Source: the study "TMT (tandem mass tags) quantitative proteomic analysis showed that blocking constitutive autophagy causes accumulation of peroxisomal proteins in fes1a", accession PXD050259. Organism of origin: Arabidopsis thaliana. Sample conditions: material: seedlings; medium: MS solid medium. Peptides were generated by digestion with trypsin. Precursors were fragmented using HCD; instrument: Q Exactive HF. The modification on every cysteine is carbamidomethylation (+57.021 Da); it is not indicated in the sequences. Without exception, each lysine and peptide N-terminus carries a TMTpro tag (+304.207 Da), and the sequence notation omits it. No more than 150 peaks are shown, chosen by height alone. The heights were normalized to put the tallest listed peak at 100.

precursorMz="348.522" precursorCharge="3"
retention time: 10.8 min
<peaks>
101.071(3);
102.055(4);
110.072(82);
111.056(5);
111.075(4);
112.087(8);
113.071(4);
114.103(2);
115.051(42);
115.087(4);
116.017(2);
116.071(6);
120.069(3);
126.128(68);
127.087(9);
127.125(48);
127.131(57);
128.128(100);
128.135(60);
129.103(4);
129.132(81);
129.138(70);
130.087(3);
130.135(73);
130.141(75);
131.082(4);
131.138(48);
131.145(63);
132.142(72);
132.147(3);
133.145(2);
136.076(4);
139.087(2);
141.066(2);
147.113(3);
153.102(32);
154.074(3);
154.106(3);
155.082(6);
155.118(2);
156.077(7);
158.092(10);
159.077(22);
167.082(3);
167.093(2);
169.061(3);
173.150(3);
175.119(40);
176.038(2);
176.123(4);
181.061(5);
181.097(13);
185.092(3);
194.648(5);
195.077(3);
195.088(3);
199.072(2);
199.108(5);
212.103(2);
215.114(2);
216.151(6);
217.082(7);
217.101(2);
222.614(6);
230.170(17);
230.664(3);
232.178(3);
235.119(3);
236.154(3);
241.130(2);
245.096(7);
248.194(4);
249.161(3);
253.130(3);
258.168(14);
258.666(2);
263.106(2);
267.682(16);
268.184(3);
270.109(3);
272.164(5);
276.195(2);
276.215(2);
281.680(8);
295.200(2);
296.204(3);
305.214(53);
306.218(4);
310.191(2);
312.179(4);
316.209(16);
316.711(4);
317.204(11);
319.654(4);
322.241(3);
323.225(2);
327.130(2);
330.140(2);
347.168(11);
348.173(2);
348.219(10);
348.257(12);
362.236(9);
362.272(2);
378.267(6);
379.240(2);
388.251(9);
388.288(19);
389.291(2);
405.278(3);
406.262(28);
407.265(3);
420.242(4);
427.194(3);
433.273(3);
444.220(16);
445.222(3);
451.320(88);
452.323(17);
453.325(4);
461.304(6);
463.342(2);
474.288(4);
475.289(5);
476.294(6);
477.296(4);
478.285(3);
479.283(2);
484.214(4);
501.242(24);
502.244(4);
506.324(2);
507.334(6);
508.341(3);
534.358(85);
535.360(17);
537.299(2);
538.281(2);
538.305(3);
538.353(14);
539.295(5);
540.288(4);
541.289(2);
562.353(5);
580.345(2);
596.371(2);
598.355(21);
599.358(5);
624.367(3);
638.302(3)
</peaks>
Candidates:
1. THGPGDR (85%)
PTMs: only the fixed ones; Calculated mass: 1042.5480 Da; Matched intensity: 58%; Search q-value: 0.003; Observed mass: 1042.544 Da
Marked peaks:
mz,ion
128.13,reporter ion
110.07,imm. H
129.13,reporter ion
130.14,reporter ion
130.14,reporter ion
132.14,reporter ion
129.14,reporter ion
126.13,reporter ion
131.15,reporter ion
128.14,reporter ion
127.13,reporter ion
305.21,tag ion
127.13,reporter ion
131.14,reporter ion
175.12,y1
406.26,b1
501.24,y5
444.22,y4
158.09,y1-NH3
112.09,imm. R-NH3
378.27,a1
222.61,y4(2+)
272.16,b2(2+)
502.24,y5 iso1
319.65,y6(2+)
484.21,y5-NH3
306.22,tag ion iso1
176.12,y1 iso1
111.08,imm. H iso1
427.19,y4-NH3
638.30,y6
407.27,b1 iso1
445.22,y4 iso1
270.11,int. PGD
132.15,reporter ion
133.15,reporter ion
212.10,int. GPG
327.13,int. GPGD
330.14,y3-NH3